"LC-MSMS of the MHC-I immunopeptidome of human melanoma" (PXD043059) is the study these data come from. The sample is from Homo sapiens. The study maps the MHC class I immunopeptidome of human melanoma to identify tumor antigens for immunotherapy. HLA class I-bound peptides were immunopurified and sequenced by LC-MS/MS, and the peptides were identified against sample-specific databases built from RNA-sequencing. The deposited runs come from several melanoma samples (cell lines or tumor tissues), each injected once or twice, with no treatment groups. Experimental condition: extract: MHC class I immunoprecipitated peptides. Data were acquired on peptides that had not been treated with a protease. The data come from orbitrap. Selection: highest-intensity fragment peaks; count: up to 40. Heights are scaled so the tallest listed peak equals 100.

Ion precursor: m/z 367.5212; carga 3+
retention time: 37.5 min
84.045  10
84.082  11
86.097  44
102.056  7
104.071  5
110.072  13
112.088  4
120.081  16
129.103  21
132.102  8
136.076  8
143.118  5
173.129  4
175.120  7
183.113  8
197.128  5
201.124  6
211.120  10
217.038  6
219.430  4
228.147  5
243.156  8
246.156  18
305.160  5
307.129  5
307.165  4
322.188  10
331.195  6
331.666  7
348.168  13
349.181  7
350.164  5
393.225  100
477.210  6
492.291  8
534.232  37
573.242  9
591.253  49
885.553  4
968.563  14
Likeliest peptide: EVHEGGVARF
Estimated probability: 0.90
Chemical formula: C48H73N15O15
Theoretical neutral mass: 1099.5411 Da
Precursor mass error: +0.6 ppm
Explained intensity: 55%
Cleavages seen: 3 of 9
Source protein: Protogenin (PRTG, Q2VWP7)
Position in protein: 145-154
Observed mass: 1099.542 Da
Order taken from the database: E1-G6, R9-F10
Ions assigned: 322.188 y_2 +RF, 393.225 y_3 +A, 492.291 y_4 +V, 305.160 y_2-NH3, 348.168 b_3-H2O, 477.210 b_4-H2O, 534.232 b_5-H2O, 591.253 b_6-H2O, 102.056 a_1, 201.124 a_2, 228.147 internal AR, 84.045 imm E-H2O, 110.072 imm H, 112.088 imm R-NH3, 120.081 imm F